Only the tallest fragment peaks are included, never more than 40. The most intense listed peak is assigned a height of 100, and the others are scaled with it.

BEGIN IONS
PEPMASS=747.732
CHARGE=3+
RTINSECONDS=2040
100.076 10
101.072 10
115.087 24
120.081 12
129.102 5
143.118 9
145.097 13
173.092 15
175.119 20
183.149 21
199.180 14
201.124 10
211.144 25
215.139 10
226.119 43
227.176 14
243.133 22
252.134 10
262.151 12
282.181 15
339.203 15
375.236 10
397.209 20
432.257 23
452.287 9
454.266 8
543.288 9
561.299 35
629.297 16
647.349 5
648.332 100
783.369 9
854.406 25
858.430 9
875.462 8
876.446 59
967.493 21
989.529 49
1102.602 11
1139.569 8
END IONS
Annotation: 175.12 = y1, 262.15 = y2, 375.24 = y3, 432.26 = y4, 561.30 = y5, 648.33 = y6, 876.45 = y8, 989.53 = y9, 1102.60 = y10, 173.09 = b2, 454.27 = b5, 1139.57 = b11, 543.29 = y5-H2O, 858.43 = y8-H2O, 252.13 = b3-H2O, 783.37 = b8-H2O, 145.10 = a2, 183.15 = internal PL-CO, 199.18 = internal LL-CO, 201.12 = internal LS, 211.14 = internal PL, 215.14 = internal LE-CO, 226.12 = internal PQ, 227.18 = internal LL, 243.13 = internal LE, 282.18 = internal PLA, 339.20 = internal PQL, 397.21 = internal PLAD, 452.29 = internal PQLL, 629.30 = internal PLADMT, 101.07 = imm(Q)
Possible identities: {"ATPLADMTPQLLLEVSQ(deam)GLSR": "99%"}
Modifications: deamidation on Q17
Formula: C97H165N25O33S
Monoisotopic mass: 2240.1722 Da
Intensity explained: 84%
Protein: Talin rod domain-containing protein 1 (TLNRD1, Q9H1K6)
Protein positions: 169-189
Taxon: Homo sapiens
Measured neutral mass: 2240.174 Da
Stretches of unproven order: A1-T2, P3-A5, D6-L11, E14-V15

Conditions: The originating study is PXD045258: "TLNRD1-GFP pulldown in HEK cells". Source organism: Homo sapiens. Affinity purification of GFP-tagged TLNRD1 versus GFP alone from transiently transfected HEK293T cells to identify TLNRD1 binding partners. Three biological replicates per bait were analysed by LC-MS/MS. Sample details: strain: HEK293T; material: cell lysate; genotype: transient expression of GFP-TLNRD1; treatment: GFP-TLNRD1 bait; medium: DMEM with 10% fetal bovine serum; extract: GFP-Trap pulldown. Cleaved with trypsin. Measured on Orbitrap Fusion Lumos (HCD).